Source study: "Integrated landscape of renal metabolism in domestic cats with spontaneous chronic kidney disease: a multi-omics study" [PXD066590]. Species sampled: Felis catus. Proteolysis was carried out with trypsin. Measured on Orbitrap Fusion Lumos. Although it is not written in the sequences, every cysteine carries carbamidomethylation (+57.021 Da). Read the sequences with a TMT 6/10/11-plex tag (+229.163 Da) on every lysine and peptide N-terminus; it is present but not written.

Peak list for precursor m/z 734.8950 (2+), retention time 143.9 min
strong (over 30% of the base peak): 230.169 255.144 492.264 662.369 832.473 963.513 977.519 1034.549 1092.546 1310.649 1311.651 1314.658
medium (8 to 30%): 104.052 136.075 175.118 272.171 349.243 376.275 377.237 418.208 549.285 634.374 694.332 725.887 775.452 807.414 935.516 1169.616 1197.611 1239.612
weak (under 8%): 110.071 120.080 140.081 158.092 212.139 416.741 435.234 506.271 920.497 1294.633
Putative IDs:
1. FDGILGMAYPR (99%)
Molecular formula: C65[13C]4H106N15[15N]O17S
Monoisotopic mass: 1467.7747 Da
Matched intensity: 78%
Cleavages seen: 10 of 10
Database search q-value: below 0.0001
Order not fixed by the main ion series: none
Peak annotations: y1 at 175.12, y2 at 272.17, y3 at 435.23, y4 at 506.27, y6 at 694.33, y7 at 807.41, y8 at 920.50, y9 at 977.52, y10 at 1092.55, b1 at 377.24, b2 at 492.26, b3 at 549.29, b4 at 662.37, b5 at 775.45, b6 at 832.47, b7 at 963.51, b8 at 1034.55, b9 at 1197.61, y1-NH3 at 158.09, y2-NH3 at 255.14, y3-NH3 at 418.21, a1 at 349.24, a4 at 634.37, a7 at 935.52, a9 at 1169.62, parent-H2O^2 at 725.89, Imm-M at 104.05, Imm-F at 120.08, Imm-Y at 136.08, intact tag at 230.17